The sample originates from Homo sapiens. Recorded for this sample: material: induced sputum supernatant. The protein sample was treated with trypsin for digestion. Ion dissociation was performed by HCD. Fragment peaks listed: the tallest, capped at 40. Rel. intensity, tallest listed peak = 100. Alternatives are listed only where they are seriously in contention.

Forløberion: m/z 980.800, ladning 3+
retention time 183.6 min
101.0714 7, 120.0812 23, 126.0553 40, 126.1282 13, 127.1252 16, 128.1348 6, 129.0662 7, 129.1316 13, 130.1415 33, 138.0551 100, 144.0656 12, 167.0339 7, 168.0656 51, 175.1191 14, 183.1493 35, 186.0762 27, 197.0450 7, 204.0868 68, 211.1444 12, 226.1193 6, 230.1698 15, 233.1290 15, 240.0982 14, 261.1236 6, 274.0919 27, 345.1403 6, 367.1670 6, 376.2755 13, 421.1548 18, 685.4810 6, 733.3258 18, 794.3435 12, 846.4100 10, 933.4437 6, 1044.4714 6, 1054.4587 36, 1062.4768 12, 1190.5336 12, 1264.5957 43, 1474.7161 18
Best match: PGPHTQDLSEQQ(+0.98)FPIPLPYC(+57.02)WLC(+57.02)R (40%); alternatively PGPHTQDLSEQQFPIPLPYC(+57.02)WLC(+57.02)R picked at isotope +1 (40%); alternatively PGPHTQDLSEQ(+0.98)QFPIPLPYC(+57.02)WLC(+57.02)R (5%)
From protein: Pulmonary surfactant-associated protein B (SFTPB, P07988) | Location: 189-212
Interpreted peaks (first sequence): {"175.1191": "y1", "794.3435": "y5", "1054.4587": "y7", "1264.5957": "y9", "733.3258": "b7", "367.1670": "b7++", "846.4100": "b8", "933.4437": "b9", "1062.4768": "b10", "1190.5336": "b11", "1044.4714": "b10-H2O", "345.1403": "int. TQD", "421.1548": "int. PYC(+57.02)", "101.0714": "Q immonium", "120.0812": "F immonium"}